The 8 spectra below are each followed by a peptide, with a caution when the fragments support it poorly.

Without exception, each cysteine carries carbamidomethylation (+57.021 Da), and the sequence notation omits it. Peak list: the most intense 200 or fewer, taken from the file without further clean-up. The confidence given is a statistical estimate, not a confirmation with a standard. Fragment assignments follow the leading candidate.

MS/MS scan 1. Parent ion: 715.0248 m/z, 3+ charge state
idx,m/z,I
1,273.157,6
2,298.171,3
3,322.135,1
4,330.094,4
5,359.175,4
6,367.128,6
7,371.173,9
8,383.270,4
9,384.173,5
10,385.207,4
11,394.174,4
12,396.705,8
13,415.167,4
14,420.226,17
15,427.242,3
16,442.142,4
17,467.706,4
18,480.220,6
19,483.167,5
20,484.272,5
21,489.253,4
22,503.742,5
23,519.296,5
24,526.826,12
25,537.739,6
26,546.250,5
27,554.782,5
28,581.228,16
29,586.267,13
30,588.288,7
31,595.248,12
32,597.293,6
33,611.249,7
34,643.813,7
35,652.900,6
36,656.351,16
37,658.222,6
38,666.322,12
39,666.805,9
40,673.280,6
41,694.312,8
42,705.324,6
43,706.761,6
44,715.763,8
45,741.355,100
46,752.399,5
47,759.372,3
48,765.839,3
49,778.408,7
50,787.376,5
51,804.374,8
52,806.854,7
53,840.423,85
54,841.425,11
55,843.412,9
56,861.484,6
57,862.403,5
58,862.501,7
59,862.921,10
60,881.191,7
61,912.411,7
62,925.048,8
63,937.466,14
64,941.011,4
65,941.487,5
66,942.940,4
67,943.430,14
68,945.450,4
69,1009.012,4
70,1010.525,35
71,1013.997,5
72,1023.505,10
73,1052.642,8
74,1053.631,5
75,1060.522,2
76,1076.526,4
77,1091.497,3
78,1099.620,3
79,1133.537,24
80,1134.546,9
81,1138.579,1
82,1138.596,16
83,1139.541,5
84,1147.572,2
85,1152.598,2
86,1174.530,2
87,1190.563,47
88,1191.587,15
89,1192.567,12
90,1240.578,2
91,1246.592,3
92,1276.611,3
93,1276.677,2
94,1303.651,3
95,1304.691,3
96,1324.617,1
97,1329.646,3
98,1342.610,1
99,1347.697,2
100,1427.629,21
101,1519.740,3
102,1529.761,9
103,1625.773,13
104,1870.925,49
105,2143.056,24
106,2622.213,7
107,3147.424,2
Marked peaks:
273.157 → b_2
371.173 → y_7++
385.207 → int GLVD
420.226 → b_3
519.296 → b_4
643.813 → b_11-NH3++
656.351 → b_5
741.355 → y_7
759.372 → b_13++
804.374 → y_15-NH3++
840.423 → y_8
841.425 → y_8 isotope
1010.525 → y_10
1133.537 → b_9
1134.546 → b_9 isotope
1138.596 → y_11
1190.563 → b_10
1303.651 → b_11
1870.925 → y_17
2143.056 → precursor
Leading candidate: (+26.02)-VFFVHEGYQGLVDGGDHIK
Match confidence: very likely, 85%
Precursor mass error: -0.4 ppm; Source protein: ATP-dependent 6-phosphofructokinase, muscle type (PFKM, P08237); Protein positions: 48-66; Species: Homo sapiens

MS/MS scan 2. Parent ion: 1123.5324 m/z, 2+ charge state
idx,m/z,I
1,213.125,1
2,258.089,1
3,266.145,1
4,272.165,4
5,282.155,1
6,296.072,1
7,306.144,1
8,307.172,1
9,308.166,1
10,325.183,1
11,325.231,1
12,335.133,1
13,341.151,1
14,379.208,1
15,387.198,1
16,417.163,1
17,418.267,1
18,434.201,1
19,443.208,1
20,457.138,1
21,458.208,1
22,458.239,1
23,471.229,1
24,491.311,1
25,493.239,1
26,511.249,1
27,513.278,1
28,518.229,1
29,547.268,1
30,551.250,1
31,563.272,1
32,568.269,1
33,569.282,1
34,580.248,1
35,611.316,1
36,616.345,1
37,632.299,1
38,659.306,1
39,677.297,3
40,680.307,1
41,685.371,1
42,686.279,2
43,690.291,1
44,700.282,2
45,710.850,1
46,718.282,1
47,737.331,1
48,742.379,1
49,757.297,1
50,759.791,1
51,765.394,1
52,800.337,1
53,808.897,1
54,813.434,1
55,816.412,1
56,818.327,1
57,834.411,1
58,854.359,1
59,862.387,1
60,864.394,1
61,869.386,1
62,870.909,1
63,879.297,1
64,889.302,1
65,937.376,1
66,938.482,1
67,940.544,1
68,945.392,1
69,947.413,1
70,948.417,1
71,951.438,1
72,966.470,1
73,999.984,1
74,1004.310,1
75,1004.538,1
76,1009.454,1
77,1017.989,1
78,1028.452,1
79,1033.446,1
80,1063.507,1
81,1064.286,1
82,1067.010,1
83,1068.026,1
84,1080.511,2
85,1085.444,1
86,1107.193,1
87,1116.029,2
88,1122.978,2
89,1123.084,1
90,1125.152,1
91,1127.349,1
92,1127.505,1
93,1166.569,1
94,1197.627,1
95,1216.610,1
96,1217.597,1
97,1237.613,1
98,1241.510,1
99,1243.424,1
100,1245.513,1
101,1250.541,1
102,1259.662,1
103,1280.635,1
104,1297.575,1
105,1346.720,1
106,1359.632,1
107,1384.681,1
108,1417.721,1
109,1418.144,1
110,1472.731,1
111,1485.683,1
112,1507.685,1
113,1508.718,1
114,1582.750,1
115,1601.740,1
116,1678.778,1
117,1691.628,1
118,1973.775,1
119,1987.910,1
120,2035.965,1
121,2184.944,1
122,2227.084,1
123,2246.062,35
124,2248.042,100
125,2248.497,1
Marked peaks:
307.172 → b_3-H2O
308.166 → b_3-NH3
325.183 → b_3
387.198 → y_3
458.239 → y_4
493.239 → b_5-H2O
511.249 → b_5
551.250 → b_6-NH3
568.269 → b_6
632.299 → y_12-NH3++
834.411 → b_9-NH3
862.387 → y_8
966.470 → b_10
1009.454 → y_9
1017.989 → y_20++
1080.511 → y_10
1166.569 → b_12
1237.613 → b_13
1280.635 → y_12
1384.681 → b_14
1678.778 → y_16
2246.062 → precursor
Leading candidate: NPLGEGPVSN(+0.98)TVAFSTESADPR
Match confidence: toss-up, 50%

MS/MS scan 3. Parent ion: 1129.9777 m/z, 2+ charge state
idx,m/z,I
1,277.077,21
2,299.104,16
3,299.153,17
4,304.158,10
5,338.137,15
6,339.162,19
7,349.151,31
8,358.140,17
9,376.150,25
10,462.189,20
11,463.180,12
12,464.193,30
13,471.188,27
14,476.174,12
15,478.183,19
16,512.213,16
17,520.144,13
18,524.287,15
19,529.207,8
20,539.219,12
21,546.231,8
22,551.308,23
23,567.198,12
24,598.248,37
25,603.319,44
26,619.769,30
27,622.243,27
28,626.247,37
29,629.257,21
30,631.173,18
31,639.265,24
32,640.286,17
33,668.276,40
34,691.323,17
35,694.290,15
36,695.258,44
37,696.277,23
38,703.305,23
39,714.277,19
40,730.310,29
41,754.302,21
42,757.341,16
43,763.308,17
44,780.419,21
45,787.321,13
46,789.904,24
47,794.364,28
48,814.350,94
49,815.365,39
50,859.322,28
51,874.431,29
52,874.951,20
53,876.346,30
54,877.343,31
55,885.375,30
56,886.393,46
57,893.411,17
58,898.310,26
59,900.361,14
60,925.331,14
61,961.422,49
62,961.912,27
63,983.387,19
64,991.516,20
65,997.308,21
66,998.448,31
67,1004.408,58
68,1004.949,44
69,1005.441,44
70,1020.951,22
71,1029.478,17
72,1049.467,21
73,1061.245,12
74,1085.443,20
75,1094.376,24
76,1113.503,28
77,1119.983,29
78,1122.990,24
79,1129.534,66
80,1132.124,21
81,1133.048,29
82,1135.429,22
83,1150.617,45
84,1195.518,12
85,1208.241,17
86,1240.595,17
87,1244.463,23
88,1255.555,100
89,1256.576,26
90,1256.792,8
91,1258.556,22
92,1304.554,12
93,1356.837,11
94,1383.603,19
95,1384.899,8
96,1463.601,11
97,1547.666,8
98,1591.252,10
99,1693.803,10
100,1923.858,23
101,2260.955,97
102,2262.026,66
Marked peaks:
338.137 → b_3
376.150 → int PYD
463.180 → int SPYD
529.207 → y_4-NH3
546.231 → y_4
598.248 → b_5
619.769 → y_11-NH3++
695.258 → b_6-H2O
757.341 → y_6
814.350 → y_7
876.346 → b_7
877.343 → b_7 isotope
885.375 → y_8
961.422 → y_16++
1004.408 → b_8
1004.949 → y_17++
1244.463 → b_10-NH3
1255.555 → y_11
1383.603 → y_12
Leading candidate: SYSPYDYQPCLAGPNQDFH
Match confidence: very likely, 90%
Elemental formula: C101H135N25O33S; Precursor mass error: +1.5 ppm; Source protein: Tensin-1 (TNS1, Q9HBL0); Protein positions: 917-935; Species: Homo sapiens

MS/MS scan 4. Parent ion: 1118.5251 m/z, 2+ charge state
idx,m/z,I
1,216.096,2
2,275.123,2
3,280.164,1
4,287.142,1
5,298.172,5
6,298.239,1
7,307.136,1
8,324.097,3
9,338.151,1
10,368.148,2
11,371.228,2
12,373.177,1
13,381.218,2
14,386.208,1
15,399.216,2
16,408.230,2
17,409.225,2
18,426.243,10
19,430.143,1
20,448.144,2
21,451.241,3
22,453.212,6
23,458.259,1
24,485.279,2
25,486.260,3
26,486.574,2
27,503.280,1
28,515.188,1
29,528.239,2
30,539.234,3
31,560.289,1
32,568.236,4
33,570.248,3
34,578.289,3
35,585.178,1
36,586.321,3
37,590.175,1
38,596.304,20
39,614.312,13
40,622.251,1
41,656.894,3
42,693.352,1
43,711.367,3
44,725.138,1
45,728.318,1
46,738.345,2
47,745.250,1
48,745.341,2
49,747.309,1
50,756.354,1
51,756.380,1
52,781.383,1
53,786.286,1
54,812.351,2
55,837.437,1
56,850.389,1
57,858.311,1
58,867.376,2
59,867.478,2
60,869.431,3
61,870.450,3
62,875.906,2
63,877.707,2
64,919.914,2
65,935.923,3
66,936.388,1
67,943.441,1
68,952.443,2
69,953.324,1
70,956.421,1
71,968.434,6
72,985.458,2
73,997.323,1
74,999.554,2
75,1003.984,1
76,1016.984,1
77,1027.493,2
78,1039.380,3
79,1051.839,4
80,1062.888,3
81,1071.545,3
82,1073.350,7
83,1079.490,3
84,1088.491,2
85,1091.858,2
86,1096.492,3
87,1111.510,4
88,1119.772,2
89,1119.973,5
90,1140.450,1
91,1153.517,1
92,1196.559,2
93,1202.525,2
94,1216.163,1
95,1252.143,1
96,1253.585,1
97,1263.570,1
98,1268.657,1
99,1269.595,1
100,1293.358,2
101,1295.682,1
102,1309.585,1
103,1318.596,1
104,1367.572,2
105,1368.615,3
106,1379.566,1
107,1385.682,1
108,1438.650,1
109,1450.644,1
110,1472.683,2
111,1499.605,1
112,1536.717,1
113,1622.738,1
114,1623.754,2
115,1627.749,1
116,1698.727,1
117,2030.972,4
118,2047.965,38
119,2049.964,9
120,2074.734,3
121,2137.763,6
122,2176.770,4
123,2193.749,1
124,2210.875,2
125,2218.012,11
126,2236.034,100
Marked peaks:
381.218 → b_4-H2O
453.212 → y_3
458.259 → a_5
486.260 → b_5
568.236 → y_4
586.321 → a_6
596.304 → b_6-H2O
614.312 → b_6
693.352 → b_7-H2O
711.367 → b_7
738.345 → y_6
781.383 → b_8-NH3
867.376 → y_7
869.431 → b_9
875.906 → y_16++
968.434 → y_8
1096.492 → y_9
1438.650 → y_13
1622.738 → y_15
2030.972 → y_19-NH3
2047.965 → y_19
2236.034 → precursor
Leading candidate: STPLSQPSAN(+0.98)GVQTEGLDYDR
Match confidence: likely, 70%
Alternative assignments: STPLSQPSANGVQ(+0.98)TEGLDYDR (long shot, 20%)
These differ only in where the modification sits.
Source protein: Protein enabled homolog (ENAH, Q8N8S7); Protein positions: 537-557; Species: Homo sapiens

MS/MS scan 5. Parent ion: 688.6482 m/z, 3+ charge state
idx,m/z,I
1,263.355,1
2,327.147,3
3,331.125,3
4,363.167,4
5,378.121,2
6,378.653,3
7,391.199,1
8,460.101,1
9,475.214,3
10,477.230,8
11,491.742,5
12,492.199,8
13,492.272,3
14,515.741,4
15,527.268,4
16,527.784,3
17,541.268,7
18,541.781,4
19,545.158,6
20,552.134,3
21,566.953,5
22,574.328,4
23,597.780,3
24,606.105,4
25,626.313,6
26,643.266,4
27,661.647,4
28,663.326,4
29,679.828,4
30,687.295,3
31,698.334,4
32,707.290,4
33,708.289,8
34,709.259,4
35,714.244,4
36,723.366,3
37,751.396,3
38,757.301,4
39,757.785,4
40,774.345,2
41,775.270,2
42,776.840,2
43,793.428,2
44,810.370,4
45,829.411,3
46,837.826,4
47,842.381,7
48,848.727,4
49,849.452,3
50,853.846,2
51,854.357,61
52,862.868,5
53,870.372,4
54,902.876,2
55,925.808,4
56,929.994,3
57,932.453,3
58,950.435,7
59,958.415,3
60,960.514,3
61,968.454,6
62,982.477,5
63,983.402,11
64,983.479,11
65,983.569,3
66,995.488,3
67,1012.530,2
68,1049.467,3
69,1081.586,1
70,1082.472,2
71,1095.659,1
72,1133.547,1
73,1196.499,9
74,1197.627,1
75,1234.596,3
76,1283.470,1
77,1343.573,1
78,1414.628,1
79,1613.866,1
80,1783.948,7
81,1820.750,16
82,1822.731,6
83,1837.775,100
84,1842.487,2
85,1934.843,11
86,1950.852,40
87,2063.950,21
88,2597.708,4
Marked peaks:
331.125 → int DSQ
477.230 → y_4
491.742 → b_9++
492.199 → y_8++
541.268 → b_10++
707.290 → y_6
853.846 → y_15-NH3++
854.357 → y_7
982.477 → b_9
983.402 → y_8
1082.472 → y_9
1196.499 → y_10
1343.573 → y_11
1414.628 → y_12
1820.750 → y_16-NH3
1837.775 → y_16
1950.852 → y_17
2063.950 → precursor
Leading candidate: ILNN(+0.98)GHAFNVEFDDSQDK
Match confidence: likely, 75%
Alternative assignments: ILN(+0.98)NGHAFNVEFDDSQDK (long shot, 15%); ILNNGHAFN(+0.98)VEFDDSQDK (long shot, 5%)
These differ only in where the modification sits.
Source protein: Carbonic anhydrase 2 (CA2, P00918); Protein positions: 59-76; Species: Homo sapiens

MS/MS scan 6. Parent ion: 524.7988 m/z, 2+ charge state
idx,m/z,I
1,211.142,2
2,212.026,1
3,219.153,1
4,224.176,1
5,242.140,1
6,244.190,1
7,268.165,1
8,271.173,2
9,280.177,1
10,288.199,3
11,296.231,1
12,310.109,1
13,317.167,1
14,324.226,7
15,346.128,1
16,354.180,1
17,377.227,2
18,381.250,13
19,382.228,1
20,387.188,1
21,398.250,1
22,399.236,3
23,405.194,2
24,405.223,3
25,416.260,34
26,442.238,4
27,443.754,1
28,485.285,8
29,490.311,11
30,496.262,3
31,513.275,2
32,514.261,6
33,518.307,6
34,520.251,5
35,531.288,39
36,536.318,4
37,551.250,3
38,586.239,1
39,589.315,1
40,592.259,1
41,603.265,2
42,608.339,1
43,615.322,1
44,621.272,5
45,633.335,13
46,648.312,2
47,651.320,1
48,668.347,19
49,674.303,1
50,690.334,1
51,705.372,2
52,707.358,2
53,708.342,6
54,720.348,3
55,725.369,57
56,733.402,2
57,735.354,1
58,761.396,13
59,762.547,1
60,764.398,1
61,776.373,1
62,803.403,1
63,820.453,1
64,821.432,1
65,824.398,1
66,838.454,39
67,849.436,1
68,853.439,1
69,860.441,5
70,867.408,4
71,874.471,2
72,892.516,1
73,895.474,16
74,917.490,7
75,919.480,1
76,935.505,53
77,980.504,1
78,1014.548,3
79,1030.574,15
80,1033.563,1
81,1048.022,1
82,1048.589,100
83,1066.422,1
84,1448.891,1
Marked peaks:
268.165 → b_3
381.250 → b_4
398.250 → y_4-H2O
399.236 → y_4-NH3
416.260 → y_4
490.311 → a_5
513.275 → y_5-H2O
514.261 → y_5-NH3
518.307 → b_5
531.288 → y_5
615.322 → b_6-H2O
633.335 → b_6
651.320 → y_6-NH3
668.347 → y_6
764.398 → y_7-NH3
874.471 → b_9
1048.589 → precursor
Leading candidate: T(-18.01)ALIHDGLAR
Match confidence: long shot, 35%

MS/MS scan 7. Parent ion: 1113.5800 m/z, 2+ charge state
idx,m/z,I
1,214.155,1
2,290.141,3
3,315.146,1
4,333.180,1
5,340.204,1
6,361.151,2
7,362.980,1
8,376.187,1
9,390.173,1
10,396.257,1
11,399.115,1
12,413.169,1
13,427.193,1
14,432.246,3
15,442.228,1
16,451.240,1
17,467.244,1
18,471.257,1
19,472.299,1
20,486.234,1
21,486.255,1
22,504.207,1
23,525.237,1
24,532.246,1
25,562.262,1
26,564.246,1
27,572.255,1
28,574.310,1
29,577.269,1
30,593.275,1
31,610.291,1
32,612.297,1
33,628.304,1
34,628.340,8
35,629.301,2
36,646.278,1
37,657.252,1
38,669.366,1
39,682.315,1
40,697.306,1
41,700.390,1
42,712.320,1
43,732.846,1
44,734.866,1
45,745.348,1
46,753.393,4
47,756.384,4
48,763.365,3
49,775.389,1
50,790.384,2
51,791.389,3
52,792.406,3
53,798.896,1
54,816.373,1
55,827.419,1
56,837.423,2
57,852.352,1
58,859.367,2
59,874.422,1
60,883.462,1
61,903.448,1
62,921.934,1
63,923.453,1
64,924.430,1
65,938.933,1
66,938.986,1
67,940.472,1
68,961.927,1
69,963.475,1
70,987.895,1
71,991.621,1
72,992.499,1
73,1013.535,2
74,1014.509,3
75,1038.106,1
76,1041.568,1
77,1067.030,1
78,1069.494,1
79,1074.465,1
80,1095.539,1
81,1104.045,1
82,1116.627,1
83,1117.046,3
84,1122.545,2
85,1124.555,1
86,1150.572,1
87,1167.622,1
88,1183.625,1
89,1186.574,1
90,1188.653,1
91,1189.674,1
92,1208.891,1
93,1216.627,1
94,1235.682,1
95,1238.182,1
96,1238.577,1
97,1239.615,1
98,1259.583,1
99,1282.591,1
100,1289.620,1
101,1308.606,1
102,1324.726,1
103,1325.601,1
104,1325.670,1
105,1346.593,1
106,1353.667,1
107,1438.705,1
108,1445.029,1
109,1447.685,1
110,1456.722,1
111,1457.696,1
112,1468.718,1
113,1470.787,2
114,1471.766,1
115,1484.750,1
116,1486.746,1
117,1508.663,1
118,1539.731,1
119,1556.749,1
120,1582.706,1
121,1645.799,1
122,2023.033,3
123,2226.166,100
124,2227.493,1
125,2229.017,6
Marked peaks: no ion series assigned
Leading candidate: not identified

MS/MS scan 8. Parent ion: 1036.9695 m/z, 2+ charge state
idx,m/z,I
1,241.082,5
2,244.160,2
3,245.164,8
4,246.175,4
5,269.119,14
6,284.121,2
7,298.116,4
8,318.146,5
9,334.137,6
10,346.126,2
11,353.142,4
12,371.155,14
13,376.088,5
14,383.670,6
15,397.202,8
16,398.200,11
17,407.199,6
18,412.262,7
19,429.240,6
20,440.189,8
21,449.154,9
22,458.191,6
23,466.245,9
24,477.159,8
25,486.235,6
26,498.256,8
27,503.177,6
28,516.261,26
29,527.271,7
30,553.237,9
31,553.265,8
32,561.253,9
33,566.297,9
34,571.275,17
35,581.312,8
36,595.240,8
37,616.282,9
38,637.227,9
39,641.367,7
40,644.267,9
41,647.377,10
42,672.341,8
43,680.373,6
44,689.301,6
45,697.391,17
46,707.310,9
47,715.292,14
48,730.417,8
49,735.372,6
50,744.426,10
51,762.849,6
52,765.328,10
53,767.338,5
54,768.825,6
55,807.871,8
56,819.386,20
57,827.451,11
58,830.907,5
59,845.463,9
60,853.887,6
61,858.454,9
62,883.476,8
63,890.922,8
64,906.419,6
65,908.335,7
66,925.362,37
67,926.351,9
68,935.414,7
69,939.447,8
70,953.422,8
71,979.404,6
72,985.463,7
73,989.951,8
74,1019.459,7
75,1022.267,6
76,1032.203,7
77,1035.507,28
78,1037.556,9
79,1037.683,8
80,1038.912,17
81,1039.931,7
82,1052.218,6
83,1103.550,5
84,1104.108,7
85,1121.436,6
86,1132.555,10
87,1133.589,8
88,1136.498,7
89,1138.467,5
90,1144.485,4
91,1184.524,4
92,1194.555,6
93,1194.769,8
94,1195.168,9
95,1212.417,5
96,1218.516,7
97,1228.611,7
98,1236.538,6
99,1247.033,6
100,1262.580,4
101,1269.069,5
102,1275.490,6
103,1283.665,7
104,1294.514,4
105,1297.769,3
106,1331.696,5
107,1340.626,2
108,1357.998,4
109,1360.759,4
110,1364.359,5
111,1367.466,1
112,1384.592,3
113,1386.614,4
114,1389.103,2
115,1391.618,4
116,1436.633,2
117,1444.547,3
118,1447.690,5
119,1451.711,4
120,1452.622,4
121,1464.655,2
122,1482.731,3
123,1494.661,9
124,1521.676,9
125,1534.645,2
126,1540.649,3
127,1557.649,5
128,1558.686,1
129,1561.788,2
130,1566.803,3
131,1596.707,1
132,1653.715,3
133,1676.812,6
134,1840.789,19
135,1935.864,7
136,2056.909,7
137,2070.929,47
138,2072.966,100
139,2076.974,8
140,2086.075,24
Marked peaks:
498.256 → y_5-H2O
516.261 → y_5
765.328 → b_6
819.386 → y_8-H2O
908.335 → b_7-NH3
925.362 → b_7
1218.516 → b_10-H2O
1236.538 → b_10
1452.622 → b_12-H2O
1540.649 → b_13-NH3
1557.649 → b_13
1840.789 → b_16
1935.864 → b_17-H2O
Leading candidate: KCPDYTCPITFSSPADIT
Match confidence: very likely, 85%
Elemental formula: C90H137N21O31S2; Precursor mass error: +0.7 ppm; Source protein: Collagen alpha-1(VI) chain (COL6A1, P12109); Protein positions: 814-831; Species: Homo sapiens

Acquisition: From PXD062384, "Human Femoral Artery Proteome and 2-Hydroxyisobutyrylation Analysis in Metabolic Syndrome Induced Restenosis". Sample from Homo sapiens. The digest was prepared with trypsin. What were the spectra measured on? timsTOF Pro. These are deconvoluted peaks, so an ion of higher charge, the precursor included, can appear at its 1+ m/z.